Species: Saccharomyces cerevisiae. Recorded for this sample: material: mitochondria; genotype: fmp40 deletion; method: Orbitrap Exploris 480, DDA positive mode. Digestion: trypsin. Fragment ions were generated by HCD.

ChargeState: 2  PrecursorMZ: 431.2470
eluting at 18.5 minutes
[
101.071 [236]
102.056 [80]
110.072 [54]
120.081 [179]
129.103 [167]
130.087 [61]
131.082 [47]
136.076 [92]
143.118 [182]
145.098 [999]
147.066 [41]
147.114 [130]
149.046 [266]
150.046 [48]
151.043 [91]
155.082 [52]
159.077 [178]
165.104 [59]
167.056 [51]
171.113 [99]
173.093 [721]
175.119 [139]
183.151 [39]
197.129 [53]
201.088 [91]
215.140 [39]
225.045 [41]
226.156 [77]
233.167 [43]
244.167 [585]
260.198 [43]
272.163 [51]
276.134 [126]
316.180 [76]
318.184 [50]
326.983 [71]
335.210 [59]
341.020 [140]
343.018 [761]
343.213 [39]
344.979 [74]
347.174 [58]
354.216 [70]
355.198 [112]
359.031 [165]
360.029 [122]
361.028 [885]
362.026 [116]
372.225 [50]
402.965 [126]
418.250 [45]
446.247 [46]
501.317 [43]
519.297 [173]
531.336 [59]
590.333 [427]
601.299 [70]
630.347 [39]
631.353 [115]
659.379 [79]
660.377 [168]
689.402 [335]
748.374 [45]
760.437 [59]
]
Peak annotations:
101.07  imm(Q)
120.08  imm(F)
129.10  y1-H2O
130.09  y1-NH3
143.12  internal-AV-CO
145.10  a2
147.11  y1
155.08  b2-H2O
171.11  internal-AV
173.09  b2
226.16  y2-H2O
244.17  y2
272.16  b3
276.13  internal-FQ
318.18  internal-VAF
347.17  internal-AFQ
354.22  y3-H2O
355.20  y3-NH3
372.23  y3
519.30  y4
590.33  y5
601.30  b6-NH3
689.40  y6
760.44  y7
Assignment: TAVAFQPK
Confidence in the match: confident, 99%
PTMs: none | Matched intensity: 52% | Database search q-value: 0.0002 | Source protein: Protein phosphatase 2C homolog 7, mitochondrial (PTC7, P38797) | Order not shown by the fragments: none